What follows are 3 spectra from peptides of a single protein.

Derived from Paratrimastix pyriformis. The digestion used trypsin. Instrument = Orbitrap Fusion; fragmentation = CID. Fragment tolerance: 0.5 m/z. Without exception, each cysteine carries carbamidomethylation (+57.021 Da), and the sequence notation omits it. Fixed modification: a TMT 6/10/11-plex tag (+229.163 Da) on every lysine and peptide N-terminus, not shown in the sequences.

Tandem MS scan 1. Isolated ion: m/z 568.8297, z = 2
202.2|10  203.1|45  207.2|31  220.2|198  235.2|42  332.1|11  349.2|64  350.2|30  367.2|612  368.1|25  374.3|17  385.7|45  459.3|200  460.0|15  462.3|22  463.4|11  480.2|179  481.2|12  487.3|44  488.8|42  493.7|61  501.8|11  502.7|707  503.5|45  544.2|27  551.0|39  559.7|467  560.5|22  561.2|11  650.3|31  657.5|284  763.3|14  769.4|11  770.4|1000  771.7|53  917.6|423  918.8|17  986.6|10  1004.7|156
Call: GSIGLIFSN 99%
What each peak is: y2-NH3 at 203.1, y2 at 220.2, y3-H2O at 349.2, y3 at 367.2, y3 13C at 368.1, b2 at 374.3, a3 at 459.3, y4-H2O at 462.3, y4 at 480.2, y4 13C at 481.2, b3 at 487.3, b4 at 544.2, precursor-H2O 2+ at 559.7, y6 at 650.3, b5 at 657.5, b6 at 770.4, b7 at 917.6, b8 at 1004.7

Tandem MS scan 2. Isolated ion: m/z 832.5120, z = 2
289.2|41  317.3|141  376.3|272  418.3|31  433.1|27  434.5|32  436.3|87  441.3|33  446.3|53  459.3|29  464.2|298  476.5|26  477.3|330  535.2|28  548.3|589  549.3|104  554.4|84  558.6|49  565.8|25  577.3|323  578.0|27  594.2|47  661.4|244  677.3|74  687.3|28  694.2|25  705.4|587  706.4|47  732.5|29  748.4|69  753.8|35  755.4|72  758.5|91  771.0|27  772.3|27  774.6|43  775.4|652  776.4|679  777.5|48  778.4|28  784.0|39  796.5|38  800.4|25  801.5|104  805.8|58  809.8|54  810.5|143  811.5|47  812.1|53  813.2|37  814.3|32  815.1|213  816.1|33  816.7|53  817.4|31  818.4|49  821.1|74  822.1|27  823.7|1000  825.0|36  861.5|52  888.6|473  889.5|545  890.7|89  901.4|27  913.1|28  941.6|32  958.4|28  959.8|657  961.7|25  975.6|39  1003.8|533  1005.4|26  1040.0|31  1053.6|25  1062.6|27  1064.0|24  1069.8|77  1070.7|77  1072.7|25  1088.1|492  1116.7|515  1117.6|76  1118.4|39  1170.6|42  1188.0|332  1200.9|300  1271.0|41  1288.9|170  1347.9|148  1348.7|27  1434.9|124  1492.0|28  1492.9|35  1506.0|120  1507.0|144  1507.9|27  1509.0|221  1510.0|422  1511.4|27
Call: SFLQALNIATK 99%
What each peak is: a1 at 289.2, b1 at 317.3, y1 at 376.3, a2 at 436.3, b2-H2O at 446.3, y2-H2O at 459.3, b2 at 464.2, y2 at 477.3, y3 at 548.3, b3 at 577.3, y4 at 661.4, a4 at 677.3, b4-H2O at 687.3, b4 at 705.4, b4 13C at 706.4, b5-H2O or y5-NH3 at 758.5, y5 at 775.4, b5 at 776.4, b5 13C at 777.5, precursor-H2O 2+ at 823.7, y6 at 888.6, b6 at 889.5, y7-H2O at 941.6, y7 at 959.8, a7 at 975.6, b7 at 1003.8, y8-H2O at 1069.8, y8-NH3 at 1070.7, b8 at 1116.7, b8 13C at 1117.6, b9-NH3 at 1170.6, y9 at 1200.9, b10 at 1288.9, y10 at 1347.9, y10 13C at 1348.7

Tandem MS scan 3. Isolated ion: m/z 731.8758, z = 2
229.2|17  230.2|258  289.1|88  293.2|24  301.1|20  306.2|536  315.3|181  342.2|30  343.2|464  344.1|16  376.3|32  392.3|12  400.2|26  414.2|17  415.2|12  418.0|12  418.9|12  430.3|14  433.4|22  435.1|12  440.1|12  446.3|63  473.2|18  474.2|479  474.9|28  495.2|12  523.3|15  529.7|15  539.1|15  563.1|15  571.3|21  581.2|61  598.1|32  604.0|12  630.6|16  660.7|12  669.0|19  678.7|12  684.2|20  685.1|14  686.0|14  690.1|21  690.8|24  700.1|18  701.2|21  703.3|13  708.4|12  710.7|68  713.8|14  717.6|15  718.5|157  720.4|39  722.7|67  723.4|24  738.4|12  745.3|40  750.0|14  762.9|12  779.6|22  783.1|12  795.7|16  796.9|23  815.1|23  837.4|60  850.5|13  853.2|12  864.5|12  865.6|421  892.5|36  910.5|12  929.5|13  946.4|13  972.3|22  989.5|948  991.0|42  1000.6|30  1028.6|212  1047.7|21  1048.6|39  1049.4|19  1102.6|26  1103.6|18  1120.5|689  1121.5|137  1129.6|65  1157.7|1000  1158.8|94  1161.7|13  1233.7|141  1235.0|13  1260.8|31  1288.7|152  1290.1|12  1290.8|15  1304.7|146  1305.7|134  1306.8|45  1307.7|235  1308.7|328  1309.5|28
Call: IMPFFYEMR 99%
What each peak is: y2-NH3 at 289.1, y2 at 306.2, a1 at 315.3, b1 at 343.2, a2 at 446.3, b2 at 474.2, b3 at 571.3, y4-NH3 at 581.2, b4 at 718.5, y5 at 745.3, b5 at 865.6, y6 at 892.5, y7 at 989.5, a6 at 1000.6, b6 at 1028.6, y8-H2O at 1102.6, y8-H2O 13C at 1103.6, y8 at 1120.5, y8 13C at 1121.5, a7 at 1129.6, b7 at 1157.7, b7 13C at 1158.8, a8 at 1260.8, b8 at 1288.7

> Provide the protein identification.
60S acidic ribosomal protein P0 (PAPYR_723, A0ABQ8UW67).

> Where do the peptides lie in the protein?
GSIGLIFSN (87-95), SFLQALNIATK (139-149), IMPFFYEMR (183-191).

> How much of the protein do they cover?
Coverage 9% (29/313 residues).